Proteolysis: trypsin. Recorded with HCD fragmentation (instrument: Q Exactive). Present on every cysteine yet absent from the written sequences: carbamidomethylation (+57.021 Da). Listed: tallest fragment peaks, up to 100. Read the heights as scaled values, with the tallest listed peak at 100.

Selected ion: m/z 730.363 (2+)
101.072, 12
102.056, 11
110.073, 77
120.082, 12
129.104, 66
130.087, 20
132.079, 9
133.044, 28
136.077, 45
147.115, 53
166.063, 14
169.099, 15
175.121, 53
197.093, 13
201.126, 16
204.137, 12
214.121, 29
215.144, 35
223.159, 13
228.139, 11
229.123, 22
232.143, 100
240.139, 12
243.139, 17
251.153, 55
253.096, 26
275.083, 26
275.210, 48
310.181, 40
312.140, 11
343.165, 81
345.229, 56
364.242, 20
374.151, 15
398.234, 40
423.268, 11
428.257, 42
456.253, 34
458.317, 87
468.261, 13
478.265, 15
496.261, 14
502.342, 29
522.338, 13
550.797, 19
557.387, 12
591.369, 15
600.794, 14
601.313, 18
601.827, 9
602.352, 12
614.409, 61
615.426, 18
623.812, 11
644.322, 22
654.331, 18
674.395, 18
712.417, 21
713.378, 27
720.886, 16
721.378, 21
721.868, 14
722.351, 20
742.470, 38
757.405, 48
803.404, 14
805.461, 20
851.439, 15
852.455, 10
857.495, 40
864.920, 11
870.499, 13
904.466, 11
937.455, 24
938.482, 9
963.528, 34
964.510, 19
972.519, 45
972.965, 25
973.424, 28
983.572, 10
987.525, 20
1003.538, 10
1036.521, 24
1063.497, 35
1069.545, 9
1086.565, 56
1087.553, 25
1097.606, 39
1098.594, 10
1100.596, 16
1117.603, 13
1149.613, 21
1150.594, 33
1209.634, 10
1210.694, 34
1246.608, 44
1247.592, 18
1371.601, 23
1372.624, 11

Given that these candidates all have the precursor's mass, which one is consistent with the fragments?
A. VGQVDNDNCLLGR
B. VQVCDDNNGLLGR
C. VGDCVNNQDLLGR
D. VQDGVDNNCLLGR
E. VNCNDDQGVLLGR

It is E, VNCNDDQGVLLGR.

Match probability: 0.99
Ions assigned: 175.121 y1 | 232.143 y2 | 345.229 y3 | 458.317 y4 | 557.387 y5 | 614.409 y6 | 742.470 y7 | 857.495 y8 | 972.519 y9 | 1086.565 y10 | 1246.608 y11 | 623.812 y11(2+) | 214.121 b2 | 374.151 b3 | 1069.545 y10-NH3 | 197.093 b2-NH3 | 101.072 immonium Q | 133.044 immonium C(cam)